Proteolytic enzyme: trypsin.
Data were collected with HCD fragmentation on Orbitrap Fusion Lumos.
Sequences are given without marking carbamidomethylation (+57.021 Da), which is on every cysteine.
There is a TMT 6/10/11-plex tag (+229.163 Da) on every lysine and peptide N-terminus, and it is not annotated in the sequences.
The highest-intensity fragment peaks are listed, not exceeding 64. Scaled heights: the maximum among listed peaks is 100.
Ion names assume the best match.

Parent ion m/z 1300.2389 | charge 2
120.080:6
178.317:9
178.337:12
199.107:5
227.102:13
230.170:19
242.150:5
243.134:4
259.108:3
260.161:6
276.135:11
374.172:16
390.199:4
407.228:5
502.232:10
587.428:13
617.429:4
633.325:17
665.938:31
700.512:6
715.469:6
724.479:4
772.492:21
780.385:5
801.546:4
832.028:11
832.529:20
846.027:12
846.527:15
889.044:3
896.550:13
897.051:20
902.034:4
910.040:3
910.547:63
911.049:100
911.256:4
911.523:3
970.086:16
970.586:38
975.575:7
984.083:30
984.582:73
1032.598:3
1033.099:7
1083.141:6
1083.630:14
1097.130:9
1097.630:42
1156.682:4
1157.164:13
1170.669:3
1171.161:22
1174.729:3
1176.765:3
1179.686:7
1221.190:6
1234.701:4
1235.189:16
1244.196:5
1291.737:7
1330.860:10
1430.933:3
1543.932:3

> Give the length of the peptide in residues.
Residues: 16.

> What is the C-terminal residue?
Leucine or isoleucine, written L/I.

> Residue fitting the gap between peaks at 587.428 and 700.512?
The two peaks differ by 113.084; this matches leucine or isoleucine (L/I), residue mass 113.084.

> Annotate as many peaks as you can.
120.080 = imm F, 230.170 = cleaved tag, 242.150 = y2-H2O, 243.134 = y2-NH3, 260.161 = y2, 374.172 = int. EFP, 390.199 = y3-NH3, 407.228 = y3, 502.232 = int. PEFQ, 587.428 = b1, 633.325 = y5, 700.512 = b2, 772.492 = b8(2+), 780.385 = y6, 846.027 = b9(2+), 846.527 = b9(2+) M+1, 902.034 = b10-NH3(2+), 910.547 = b10(2+), 911.049 = b10(2+) M+1, 975.575 = b11-NH3(2+), 984.083 = b11(2+), 1097.130 = b13(2+), 1170.669 = b14(2+), 1234.701 = b15(2+), 1291.737 = p-NH3(2+), 1330.860 = b6

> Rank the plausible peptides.
1. KLTGKDVNFEFPEFQL - 0.99

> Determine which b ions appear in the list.
b1, b2, b6, b8, b9, b10, b11, b13, b14 and b15.

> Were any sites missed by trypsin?
The enzyme failed to cut after K1 and K5, giving a count of 2.

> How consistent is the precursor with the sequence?
Calculated m/z: 1300.2406; error: -1.3 ppm.

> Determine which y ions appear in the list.
y2, y3, y5 and y6.